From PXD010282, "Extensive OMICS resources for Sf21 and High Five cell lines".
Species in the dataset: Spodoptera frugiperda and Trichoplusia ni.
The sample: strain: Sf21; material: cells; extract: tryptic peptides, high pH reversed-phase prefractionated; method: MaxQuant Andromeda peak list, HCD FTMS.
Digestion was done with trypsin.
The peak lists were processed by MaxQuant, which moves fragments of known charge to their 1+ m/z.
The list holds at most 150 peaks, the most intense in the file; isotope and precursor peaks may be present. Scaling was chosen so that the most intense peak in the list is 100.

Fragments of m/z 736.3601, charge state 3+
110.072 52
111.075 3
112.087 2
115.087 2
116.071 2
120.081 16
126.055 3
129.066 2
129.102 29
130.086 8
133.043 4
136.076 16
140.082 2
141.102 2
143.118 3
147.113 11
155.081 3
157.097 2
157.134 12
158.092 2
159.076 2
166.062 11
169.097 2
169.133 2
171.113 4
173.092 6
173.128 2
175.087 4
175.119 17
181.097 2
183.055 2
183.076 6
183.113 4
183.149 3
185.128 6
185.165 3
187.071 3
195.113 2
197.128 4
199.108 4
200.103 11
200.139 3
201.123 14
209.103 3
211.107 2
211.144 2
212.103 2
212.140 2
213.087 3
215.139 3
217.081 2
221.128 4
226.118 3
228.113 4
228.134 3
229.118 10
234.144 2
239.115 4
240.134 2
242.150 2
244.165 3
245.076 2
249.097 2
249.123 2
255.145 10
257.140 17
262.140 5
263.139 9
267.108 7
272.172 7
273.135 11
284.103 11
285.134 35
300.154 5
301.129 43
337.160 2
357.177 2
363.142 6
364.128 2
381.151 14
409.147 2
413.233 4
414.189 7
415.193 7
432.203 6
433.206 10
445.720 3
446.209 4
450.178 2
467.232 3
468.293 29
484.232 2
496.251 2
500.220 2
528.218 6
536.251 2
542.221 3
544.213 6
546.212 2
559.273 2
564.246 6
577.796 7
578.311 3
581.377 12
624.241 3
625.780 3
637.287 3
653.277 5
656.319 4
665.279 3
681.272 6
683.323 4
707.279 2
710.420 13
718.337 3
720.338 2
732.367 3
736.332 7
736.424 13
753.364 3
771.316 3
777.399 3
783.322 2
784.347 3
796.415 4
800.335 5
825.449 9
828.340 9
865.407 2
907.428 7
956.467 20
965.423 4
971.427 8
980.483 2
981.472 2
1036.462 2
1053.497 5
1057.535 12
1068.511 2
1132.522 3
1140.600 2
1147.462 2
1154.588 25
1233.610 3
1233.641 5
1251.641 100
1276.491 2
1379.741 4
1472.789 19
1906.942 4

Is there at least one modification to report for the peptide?
No.

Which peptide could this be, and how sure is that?
YHNEHFKPPTMDELPVPR
Estimated confidence: 99%

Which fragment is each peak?
1251.641 y11, 110.072 imm(H), 301.129 b2, 285.134 int HF, 468.293 y4, 1154.588 y10, 257.140 int HF-CO, 175.119 y1, 120.081 imm(F), 136.076 imm(Y), 381.151 int HNE, 710.420 y6, 581.377 y5, 1057.535 y9, 273.135 a2, 255.145 y2-NH3, 825.449 y7, 828.340 b6, 267.108 int EH, 272.172 y2, 577.796 y10²⁺, 544.213 b4, 528.218 int NEHF, 363.142 int HNE-H2O, 681.272 b5, 653.277 a5, 1053.497 b8, 1233.641 y11-H2O, 171.113 int PT-CO, 199.108 int PT, 1906.942 y16, 1379.741 y12, 413.233 y7²⁺, 197.128 int PV, 239.115 int EH-CO, 1132.522 b9-H2O, 183.149 int LP-CO, 111.075 imm(H)+i, 169.133 int PV-CO, 195.113 int PP, 158.092 y1-NH3, 245.076 int DE, 181.097 int PT-H2O, 249.097 int EH-H2O, 112.087 imm(R-NH3), 211.144 int LP, 1036.462 b8-NH3, 217.081 int DE-CO

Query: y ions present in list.
y1, y2, y4, y5, y6, y7, y9, y10, y11, y12 and y16.

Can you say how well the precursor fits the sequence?
Taking 736.3616 as the calculated m/z, the error equals -2.0 ppm.

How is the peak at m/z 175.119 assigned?
mz=175.119; ion=y1; description=the last residue (R), charge 1+